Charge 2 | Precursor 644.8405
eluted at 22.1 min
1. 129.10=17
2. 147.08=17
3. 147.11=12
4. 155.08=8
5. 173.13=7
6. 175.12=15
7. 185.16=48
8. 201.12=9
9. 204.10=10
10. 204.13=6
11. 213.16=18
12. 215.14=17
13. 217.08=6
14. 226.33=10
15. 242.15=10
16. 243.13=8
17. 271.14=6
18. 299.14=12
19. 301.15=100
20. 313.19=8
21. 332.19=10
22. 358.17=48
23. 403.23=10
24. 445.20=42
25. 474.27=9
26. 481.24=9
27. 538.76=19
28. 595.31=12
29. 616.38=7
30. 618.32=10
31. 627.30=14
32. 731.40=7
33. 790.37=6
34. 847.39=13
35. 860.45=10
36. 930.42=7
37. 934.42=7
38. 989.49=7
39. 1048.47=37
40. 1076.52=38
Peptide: VLSEEDKNNIK
Probability correct: 0.99
Modifications: none
Chemical formula: C54H93N15O21
Calculated mass: 1287.6670 Da
Bond coverage: 7 of 10
Protein: Alpha globin (Hba-a3, A0A9K3Y8D0)
Location: 2-12
Observed mass: 1287.666 Da
Order not shown by the fragments: K7-I10
Peaks accounted for: {"129.10": "y_1-H2O", "147.11": "y_1", "185.16": "a_2", "213.16": "b_2", "358.17": "int DKN", "538.76": "y_9²⁺", "595.31": "y_10²⁺", "616.38": "y_5", "731.40": "y_6", "860.45": "y_7", "989.49": "y_8", "1076.52": "y_9"}

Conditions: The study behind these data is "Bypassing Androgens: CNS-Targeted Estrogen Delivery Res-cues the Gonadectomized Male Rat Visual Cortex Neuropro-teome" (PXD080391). The sample was obtained from Rattus norvegicus. Conditions of this sample: strain: Brown Norway; material: visual cortex. Digest: trypsin. Instrument of acquisition: Orbitrap Exploris 480.